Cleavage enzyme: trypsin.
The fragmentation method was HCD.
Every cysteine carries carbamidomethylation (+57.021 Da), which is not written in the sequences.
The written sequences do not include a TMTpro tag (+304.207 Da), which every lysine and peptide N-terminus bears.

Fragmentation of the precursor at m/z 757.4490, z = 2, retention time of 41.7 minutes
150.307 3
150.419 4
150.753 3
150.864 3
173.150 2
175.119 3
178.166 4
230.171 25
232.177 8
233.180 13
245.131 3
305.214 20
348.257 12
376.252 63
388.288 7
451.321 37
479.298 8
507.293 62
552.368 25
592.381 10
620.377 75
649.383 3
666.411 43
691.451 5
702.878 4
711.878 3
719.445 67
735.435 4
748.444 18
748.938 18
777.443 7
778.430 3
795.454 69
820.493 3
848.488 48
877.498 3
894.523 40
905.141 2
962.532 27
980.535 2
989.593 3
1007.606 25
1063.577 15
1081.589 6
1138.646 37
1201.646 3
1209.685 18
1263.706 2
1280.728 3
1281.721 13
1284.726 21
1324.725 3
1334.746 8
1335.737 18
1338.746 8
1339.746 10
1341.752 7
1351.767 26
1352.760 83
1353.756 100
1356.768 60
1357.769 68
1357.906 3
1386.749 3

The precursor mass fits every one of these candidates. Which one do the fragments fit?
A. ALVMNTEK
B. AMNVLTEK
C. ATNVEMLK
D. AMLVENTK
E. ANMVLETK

Chosen: D (AMLVENTK).

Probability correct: 0.99
Assigned peaks: 451.321 y1, 552.368 y2, 666.411 y3, 795.454 y4, 894.523 y5, 1007.606 y6, 1138.646 y7, 376.252 b1, 507.293 b2, 620.377 b3, 719.445 b4, 848.488 b5, 962.532 b6, 1063.577 b7, 649.383 y3-NH3, 777.443 y4-H2O, 778.430 y4-NH3, 877.498 y5-NH3, 989.593 y6-H2O, 348.257 a1, 479.298 a2, 592.381 a3, 691.451 a4, 820.493 a5, 748.444 parent-H2O^2, 748.938 parent-NH3^2, 245.131 int. ML, 305.214 tag ion